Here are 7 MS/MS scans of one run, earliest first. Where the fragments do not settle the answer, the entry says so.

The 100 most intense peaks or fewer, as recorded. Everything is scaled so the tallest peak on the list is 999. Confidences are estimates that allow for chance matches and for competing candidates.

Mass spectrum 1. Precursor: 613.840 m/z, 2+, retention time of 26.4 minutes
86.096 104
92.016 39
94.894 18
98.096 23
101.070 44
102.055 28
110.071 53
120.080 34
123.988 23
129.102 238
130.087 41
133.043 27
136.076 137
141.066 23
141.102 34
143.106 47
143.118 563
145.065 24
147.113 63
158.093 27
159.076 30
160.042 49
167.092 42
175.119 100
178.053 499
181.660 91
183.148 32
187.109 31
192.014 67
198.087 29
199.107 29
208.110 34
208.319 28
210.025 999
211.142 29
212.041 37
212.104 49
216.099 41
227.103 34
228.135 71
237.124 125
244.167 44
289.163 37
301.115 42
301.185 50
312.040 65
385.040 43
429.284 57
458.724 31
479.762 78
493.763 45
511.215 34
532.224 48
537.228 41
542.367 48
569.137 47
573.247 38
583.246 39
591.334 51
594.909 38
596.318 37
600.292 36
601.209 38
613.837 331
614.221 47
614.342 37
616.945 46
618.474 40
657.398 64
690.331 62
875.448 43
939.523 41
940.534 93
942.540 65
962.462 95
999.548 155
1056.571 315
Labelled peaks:
y1: 147.113
y2: 244.167
y3: 301.185
y4: 429.284
y5: 542.367
y6: 657.398
y9: 942.540
y10: 999.548
y11: 1056.571
b2: 228.135
y1-H2O: 129.102
y1-NH3: 130.087
a1: 143.118
prec^2: 613.837
internal GGGE: 301.115
imm L/I: 86.096
imm E: 102.055
prec^2 M+1: 614.342
Sequences that fit:
1. (cam)-LGGGEVDLKGPK (60%)
2. LGGGE(cam)VDLKGPK (10%)
The site of the modification is ambiguous.

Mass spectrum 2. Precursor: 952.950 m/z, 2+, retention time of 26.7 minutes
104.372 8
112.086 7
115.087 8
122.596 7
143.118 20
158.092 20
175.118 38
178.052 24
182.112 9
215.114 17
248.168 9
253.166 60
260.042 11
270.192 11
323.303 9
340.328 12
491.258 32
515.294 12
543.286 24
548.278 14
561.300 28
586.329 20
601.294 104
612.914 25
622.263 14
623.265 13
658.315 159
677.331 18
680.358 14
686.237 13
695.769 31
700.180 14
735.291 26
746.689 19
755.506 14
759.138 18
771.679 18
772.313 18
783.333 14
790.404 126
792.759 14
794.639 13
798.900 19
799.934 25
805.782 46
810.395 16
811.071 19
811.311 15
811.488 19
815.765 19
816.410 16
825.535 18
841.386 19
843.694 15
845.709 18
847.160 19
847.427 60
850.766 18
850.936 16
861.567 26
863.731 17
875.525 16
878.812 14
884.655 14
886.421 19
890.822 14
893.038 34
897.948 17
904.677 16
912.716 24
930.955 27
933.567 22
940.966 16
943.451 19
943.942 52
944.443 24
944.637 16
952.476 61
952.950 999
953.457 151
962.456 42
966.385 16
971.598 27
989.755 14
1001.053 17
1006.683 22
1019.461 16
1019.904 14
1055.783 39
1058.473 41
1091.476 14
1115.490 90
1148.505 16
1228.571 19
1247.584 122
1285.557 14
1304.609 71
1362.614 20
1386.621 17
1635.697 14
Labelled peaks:
y1: 175.118
y4: 491.258
y6: 677.331
y7: 790.404
y9: 962.456
y10: 1091.476
y12: 1247.584
y13: 1362.614
y15: 1635.697
b2: 270.192
b4: 543.286
b5: 658.315
b8: 943.451
b10: 1115.490
b11: 1228.571
y1-NH3: 158.092
b2-NH3: 253.166
a4: 515.294
prec-H2O^2: 943.942
prec^2: 952.950
imm R-NH3: 112.086
prec-H2O^2 M+1: 944.443
prec^2 M+1: 953.457
Sequences that fit:
1. LRSE(cam)DGVEGDLGETQSR (40%)
2. LRSEDGVEGD(cam)LGETQSR (15%)
3. LRSEDGVE(cam)GDLGETQSR (10%)
4. LRSEDGVEGDLGE(cam)TQSR (5%)
The site of the modification is ambiguous.

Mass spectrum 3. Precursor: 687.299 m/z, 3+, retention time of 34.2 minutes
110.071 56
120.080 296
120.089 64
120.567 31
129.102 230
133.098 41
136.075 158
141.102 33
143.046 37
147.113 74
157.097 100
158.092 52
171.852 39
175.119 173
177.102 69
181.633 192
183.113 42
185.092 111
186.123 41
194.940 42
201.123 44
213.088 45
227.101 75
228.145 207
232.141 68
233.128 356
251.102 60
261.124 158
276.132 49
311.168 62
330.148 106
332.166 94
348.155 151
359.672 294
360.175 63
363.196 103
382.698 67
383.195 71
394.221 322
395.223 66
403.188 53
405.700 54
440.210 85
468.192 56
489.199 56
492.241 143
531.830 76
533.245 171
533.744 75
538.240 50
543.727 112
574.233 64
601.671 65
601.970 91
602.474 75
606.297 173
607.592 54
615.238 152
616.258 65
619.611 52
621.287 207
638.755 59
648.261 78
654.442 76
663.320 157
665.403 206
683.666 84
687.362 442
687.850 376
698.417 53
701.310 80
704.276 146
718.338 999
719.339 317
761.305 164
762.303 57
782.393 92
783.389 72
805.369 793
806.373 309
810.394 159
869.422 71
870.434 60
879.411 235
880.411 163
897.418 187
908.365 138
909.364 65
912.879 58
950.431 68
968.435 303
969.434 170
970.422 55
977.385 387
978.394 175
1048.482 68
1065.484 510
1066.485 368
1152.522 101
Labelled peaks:
y1: 175.119
y3: 363.196
y4: 492.241
y5: 621.287
y6: 718.338
y6^2: 359.672
y7: 805.369
y7^2: 403.188
y8: 968.435
y9: 1065.484
y9^2: 533.245
y10: 1152.522
b2: 228.145
b6: 704.276
b7: 761.305
b8: 908.365
y1-NH3: 158.092
y6-NH3: 701.310
b4-H3PO4: 394.221
b6-H3PO4: 606.297
b7-H3PO4: 663.320
b7-H3PO4^2: 332.166
b8-H3PO4: 810.394
b8-H3PO4^2: 405.700
b9-H3PO4: 897.418
b9-H2O: 977.385
b9-H2O^2: 489.199
internal SP-CO: 157.097
internal SP: 185.092
internal PD: 213.088
internal PE: 227.101
internal PY-CO: 233.128
internal YS: 251.102
internal PY: 261.124
internal SPY: 348.155
imm F: 120.080
imm Y: 136.075
y6^2 M+1: 360.175
b4-H3PO4 M+1: 395.223
y9^2 M+1: 533.744
y6 M+1: 719.339
b7 M+1: 762.303
y7 M+1: 806.373
b8 M+1: 909.364
y8 M+1: 969.434
b9-H2O M+1: 978.394
y9 M+1: 1066.485
Sequences that fit:
1. RAPS(ph)PDGFSPYSPEETSR (98%)
Mods: phosphorylation on S4
Formula: C85H127N24O34P
Monoisotopic mass: 2058.8684 Da
Cleavages seen: 12 of 17

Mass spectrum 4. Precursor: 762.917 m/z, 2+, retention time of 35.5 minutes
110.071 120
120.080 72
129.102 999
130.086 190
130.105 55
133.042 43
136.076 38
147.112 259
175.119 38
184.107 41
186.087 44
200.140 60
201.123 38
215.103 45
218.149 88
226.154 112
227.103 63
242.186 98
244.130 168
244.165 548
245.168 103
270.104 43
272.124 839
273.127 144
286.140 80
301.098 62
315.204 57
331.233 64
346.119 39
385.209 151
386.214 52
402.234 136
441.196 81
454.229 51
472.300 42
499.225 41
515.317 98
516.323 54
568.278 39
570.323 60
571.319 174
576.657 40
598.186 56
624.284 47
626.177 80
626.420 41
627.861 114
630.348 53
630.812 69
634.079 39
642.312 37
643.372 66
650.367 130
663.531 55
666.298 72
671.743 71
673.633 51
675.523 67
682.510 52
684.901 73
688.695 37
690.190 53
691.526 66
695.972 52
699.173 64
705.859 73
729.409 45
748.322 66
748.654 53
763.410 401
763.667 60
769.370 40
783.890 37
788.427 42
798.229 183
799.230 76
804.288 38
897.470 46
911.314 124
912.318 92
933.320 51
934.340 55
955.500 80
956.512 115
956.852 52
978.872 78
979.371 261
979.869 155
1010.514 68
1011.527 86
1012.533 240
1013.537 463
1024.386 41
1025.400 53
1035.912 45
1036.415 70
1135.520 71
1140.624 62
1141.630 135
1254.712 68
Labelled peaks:
y1: 147.112
y2: 244.165
y3: 315.204
y4: 402.234
y5: 515.317
y6: 630.348
y7: 729.409
y9: 955.500
y10: 1012.533
y11: 1140.624
b2: 272.124
b3: 385.209
b5: 570.323
b9: 1010.514
y1-NH3: 130.086
y2-H2O: 226.154
a1: 129.102
a2: 244.130
internal IS: 201.123
internal VD: 215.103
internal PE: 227.103
internal LK: 242.186
internal PEVD: 441.196
a1 M+1: 130.105
y2 M+1: 245.168
b2 M+1: 273.127
b3 M+1: 386.214
y5 M+1: 516.323
Sequences that fit:
1. (cam)-VDLKGPEVDISAPK (65%)
2. VD(cam)LKGPEVDISAPK (5%)
The site of the modification is ambiguous.

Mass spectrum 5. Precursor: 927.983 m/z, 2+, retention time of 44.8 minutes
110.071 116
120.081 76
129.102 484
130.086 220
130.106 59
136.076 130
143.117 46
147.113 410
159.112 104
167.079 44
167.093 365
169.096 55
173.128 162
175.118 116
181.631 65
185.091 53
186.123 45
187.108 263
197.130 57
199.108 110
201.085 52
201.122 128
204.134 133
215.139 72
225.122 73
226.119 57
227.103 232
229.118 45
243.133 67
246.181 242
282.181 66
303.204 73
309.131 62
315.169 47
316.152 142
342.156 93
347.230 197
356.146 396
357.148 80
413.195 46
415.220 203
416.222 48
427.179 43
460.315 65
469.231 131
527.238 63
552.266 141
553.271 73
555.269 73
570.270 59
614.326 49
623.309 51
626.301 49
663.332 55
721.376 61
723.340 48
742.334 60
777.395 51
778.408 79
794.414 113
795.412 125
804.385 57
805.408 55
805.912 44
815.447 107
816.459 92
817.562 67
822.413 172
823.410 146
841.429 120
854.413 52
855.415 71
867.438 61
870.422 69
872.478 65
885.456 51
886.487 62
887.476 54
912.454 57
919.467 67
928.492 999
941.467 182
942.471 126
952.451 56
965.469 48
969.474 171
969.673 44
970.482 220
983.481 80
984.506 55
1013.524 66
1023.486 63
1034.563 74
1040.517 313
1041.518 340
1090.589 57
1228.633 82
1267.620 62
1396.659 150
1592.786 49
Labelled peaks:
y1: 147.113
y2: 246.181
y3: 347.230
y4: 460.315
y7: 815.447
y8: 886.487
y10^2: 614.326
b2: 187.108
b4: 415.220
b7: 822.413
b8: 969.474
b9: 1040.517
b14^2: 805.408
y1-H2O: 129.102
y1-NH3: 130.086
b2-H2O: 169.096
b3-H2O: 282.181
b8-NH3: 952.451
b9-NH3: 1023.486
b14-NH3: 1592.786
a2: 159.112
a7: 794.414
prec-NH3^2: 919.467
internal SLD: 316.152
internal PEE: 356.146
internal H(cam)FA: 413.195
internal PEEL: 469.231
internal NH(cam)FA: 527.238
internal VNH(cam)F: 555.269
imm H: 110.071
imm F: 120.081
y1-H2O M+1: 130.106
internal PEE M+1: 357.148
b4 M+1: 416.222
b14^2 M+1: 805.912
b7 M+1: 823.410
b9 M+1: 1041.518
Sequences that fit:
1. VSLDVNH(cam)FAPEELTVK (75%)

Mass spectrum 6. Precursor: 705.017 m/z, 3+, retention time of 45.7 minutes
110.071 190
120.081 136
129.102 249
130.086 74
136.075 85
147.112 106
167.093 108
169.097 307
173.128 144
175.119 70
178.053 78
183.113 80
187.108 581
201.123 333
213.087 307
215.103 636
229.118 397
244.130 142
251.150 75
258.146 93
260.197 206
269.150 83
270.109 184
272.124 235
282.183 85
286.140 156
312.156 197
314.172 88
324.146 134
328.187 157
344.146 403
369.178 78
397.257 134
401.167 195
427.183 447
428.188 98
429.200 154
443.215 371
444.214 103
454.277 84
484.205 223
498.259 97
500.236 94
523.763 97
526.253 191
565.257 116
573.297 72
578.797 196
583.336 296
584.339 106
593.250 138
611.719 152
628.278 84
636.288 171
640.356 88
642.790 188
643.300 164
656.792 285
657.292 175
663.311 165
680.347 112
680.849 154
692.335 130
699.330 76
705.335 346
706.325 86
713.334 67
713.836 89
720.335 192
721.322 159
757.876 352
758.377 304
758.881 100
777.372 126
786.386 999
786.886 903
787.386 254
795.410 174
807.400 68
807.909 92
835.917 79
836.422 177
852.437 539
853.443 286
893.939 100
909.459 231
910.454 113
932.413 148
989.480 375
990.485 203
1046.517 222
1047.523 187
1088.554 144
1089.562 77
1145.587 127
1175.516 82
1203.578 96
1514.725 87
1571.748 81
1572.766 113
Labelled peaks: no ion series assigned
Sequences that fit: no confident match

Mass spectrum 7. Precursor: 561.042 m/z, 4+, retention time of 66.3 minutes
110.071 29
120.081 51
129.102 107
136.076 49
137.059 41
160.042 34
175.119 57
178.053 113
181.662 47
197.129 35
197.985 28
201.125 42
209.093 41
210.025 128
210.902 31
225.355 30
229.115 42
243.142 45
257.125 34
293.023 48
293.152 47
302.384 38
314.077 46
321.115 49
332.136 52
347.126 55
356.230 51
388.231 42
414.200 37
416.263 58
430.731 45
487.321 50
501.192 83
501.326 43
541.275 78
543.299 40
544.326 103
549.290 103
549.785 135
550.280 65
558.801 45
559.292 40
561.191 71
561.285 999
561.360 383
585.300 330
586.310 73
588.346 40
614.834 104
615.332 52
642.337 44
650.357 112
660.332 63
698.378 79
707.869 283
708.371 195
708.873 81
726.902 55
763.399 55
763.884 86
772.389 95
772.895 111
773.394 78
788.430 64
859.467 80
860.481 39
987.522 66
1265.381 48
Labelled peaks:
y1: 175.119
y5: 660.332
y6: 788.430
y7: 859.467
y8: 987.522
y10^2: 614.834
y11^2: 650.357
y12^2: 707.869
y13^2: 772.389
b2: 243.142
b3: 356.230
b5: 585.300
b5^2: 293.152
b6: 698.378
y9-H2O^2: 549.290
y9-NH3^2: 549.785
y13-H2O^2: 763.399
y13-NH3^2: 763.884
internal QQ: 257.125
y10^2 M+1: 615.332
y12^2 M+1: 708.371
y12^2 M+2: 708.873
y13^2 M+1: 772.895
y13^2 M+2: 773.394
Sequences that fit:
1. NKLNDLEDALQQAKE(cam)DLAR (30%)
2. NKLNDLEDALQQAKED(cam)LAR (25%)
The site of the modification is ambiguous.

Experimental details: Organism(s): Mus musculus. Cleavage enzyme: trypsin. Setup: Orbitrap Eclipse, HCD.